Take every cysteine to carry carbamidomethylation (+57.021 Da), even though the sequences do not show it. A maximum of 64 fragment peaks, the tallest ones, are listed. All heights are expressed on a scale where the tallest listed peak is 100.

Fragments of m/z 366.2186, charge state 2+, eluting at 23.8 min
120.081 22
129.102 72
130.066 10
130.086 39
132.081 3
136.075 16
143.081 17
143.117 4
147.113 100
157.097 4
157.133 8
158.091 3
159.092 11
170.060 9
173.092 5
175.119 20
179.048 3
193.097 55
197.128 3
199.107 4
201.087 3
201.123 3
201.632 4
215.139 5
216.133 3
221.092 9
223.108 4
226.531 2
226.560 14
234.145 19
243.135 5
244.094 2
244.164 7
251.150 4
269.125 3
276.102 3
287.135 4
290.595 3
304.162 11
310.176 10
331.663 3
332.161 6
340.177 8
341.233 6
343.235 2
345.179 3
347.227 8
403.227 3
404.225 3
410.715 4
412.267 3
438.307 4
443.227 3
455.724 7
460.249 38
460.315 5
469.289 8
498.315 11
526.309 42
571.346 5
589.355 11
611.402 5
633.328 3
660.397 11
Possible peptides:
1) AAELLSK (confidence 75%)
2) AAEIISK (confidence 25%)
Precursor neutral mass: 730.423 Da
Fragment annotation (first sequence): 147.113 y1, 129.102 y1-18, 130.086 y1-17, 234.145 y2, 143.081 b2, 589.355 y5, 660.397 y6, 347.227 y3, 571.346 y5-18, 460.315 y4, 216.133 y2-18
Further peaks fit a co-eluting peptide: RIAAGGIGVER, charge 3, m/z 366.88; its peaks: 175.119 y1, 304.162 y2, 403.227 y3, 412.267 b4, 460.249 y4, 469.289 b5, 526.309 b6

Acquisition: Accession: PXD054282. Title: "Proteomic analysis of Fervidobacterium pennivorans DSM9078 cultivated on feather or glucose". Sample organism: Fervidobacterium pennivorans DSM 9078. Digestion: trypsin. For these measurements the instrument was Orbitrap Exploris 480.